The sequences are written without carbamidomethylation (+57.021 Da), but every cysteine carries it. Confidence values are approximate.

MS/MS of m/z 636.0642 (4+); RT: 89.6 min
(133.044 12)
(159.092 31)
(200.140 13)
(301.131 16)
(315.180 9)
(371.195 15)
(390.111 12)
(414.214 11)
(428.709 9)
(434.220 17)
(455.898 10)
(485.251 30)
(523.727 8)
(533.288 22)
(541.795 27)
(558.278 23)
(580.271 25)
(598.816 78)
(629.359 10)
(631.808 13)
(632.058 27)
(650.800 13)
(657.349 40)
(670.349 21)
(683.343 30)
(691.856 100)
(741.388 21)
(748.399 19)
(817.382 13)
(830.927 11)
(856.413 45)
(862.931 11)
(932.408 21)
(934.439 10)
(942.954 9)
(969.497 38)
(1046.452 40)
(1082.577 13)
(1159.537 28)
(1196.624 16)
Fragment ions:
| m/z | ion |
|---|---|
| 434.220 | y3 |
| 533.288 | y4 |
| 670.349 | y5 |
| 741.388 | y6 |
| 371.195 | y6++ |
| 856.413 | y7 |
| 428.709 | y7++ |
| 969.497 | y8 |
| 485.251 | y8++ |
| 1082.577 | y9 |
| 541.795 | y9++ |
| 1196.624 | y10 |
| 598.816 | y10++ |
| 691.856 | y11++ |
| 748.399 | y12++ |
| 862.931 | y14++ |
| 942.954 | y15++ |
| 558.278 | b5 |
| 657.349 | b6 |
| 817.382 | b7 |
| 932.408 | b8 |
| 1046.452 | b9 |
| 523.727 | b9++ |
| 1159.537 | b10 |
| 580.271 | b10++ |
| 683.343 | y11-NH3++ |
| 934.439 | y15-NH3++ |
| 629.359 | a6 |
| 631.808 | precursor-NH3++++ |
| 301.131 | int. WN |
| 390.111 | int. CDN |
| 414.214 | int. NLW |
| 133.044 | C(cam) immonium |
| 159.092 | W immonium |
| 632.058 | precursor-NH3++++ iso1 |
Interpretation: GRWGTVCDNLWNLLDAHVVCR (confidence 99%)
Mods: only the fixed ones
Chemical formula: C110H169N35O31S2
Calculated mass: 2540.2165 Da
Share of listed intensity explained: 94%
Bonds covered: 14 of 20
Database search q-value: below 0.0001
Species: Mus musculus
Residues the ladder does not order: G1-T5, V19-R21

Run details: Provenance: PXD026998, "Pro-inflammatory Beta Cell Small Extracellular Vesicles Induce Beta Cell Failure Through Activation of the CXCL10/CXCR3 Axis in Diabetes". Species: Mus musculus. Recorded for this sample: strain: MIN6; material: small extracellular vesicles from beta cells; treatment: pro-inflammatory cytokines. The enzyme used for digestion was trypsin. Spectra were acquired by HCD fragmentation; the instrument was Orbitrap Fusion Lumos.